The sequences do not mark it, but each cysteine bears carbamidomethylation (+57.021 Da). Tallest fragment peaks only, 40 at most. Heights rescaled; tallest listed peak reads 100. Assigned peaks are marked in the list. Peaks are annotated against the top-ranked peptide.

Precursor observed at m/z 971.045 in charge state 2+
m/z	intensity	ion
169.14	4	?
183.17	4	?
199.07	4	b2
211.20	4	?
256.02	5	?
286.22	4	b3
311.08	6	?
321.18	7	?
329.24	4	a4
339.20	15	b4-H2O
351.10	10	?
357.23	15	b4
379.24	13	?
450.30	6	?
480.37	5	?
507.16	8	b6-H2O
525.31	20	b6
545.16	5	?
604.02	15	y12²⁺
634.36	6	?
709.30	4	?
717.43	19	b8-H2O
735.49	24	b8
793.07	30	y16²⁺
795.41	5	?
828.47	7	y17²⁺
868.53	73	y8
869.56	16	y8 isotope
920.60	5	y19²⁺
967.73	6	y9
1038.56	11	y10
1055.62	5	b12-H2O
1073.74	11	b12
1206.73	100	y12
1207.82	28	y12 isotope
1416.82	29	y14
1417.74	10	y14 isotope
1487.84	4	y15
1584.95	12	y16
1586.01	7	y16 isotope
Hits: {"TPSAPAPIPAAVPPETVVAR": "99%"}
Bonds covered: 10 of 19
Organism: Methylorubrum extorquens
Observed mass: 1940.075 Da

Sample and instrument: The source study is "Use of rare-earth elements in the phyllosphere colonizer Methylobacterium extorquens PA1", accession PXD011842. Organism of origin: Methylorubrum extorquens PA1. Digested with trypsin. Fragmentation by HCD; spectra measured on Orbitrap Fusion. The fragment scans are low resolution (about ±0.5 m/z).